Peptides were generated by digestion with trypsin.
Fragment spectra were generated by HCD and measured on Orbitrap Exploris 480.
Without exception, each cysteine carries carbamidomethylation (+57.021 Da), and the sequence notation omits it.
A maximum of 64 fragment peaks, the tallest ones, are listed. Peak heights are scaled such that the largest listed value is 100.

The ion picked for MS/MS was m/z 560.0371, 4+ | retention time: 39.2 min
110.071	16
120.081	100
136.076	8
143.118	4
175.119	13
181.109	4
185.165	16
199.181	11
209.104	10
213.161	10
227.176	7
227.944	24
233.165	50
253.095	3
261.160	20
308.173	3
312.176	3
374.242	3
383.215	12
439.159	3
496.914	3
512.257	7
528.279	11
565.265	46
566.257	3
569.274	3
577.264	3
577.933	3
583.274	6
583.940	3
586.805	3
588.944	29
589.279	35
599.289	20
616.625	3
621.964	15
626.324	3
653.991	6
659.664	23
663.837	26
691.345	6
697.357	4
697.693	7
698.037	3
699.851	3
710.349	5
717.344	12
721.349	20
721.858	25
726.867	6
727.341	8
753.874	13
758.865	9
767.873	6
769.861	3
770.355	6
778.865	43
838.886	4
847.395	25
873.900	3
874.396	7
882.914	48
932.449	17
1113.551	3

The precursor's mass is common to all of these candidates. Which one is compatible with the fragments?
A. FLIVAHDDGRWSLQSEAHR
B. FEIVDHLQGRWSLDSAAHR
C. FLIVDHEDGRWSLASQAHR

Answer: A, FLIVAHDDGRWSLQSEAHR.

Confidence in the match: very high
Ions assigned: 120.08 (Imm-F); 233.17 (a2); 882.91 (y15 2+); 565.27 (y14 3+); 778.87 (y13 2+); 589.28 (y15 3+ M+1); 588.94 (y15 3+); 663.84 (y11 2+); 847.40 (y14 2+); 659.66 (y17 3+); 261.16 (b2); 599.29 (y5); 721.35 (y12 2+); 932.45 (y16 2+); 185.17 (int. IV-CO); 110.07 (Imm-H); 621.96 (y16 3+); 175.12 (y1); 383.22 (y3); 199.18 (int. LI-CO); 209.10 (int. AH); 213.16 (int. IV); 227.18 (int. LI); 874.40 (y15-NH3 2+); 697.69 (y18 3+ M+1); 512.26 (y4); 770.36 (y13-NH3 2+); 697.36 (y18 3+); 838.89 (y14-NH3 2+); 181.11 (int. AH-CO); 374.24 (b3); 626.32 (y10-H2O 2+); 312.18 (y2); 253.10 (int. HD); 439.16 (int. AHDD); 308.17 (int. VAH); 873.90 (y15-H2O 2+); 1113.55 (y9); 769.86 (y13-H2O 2+)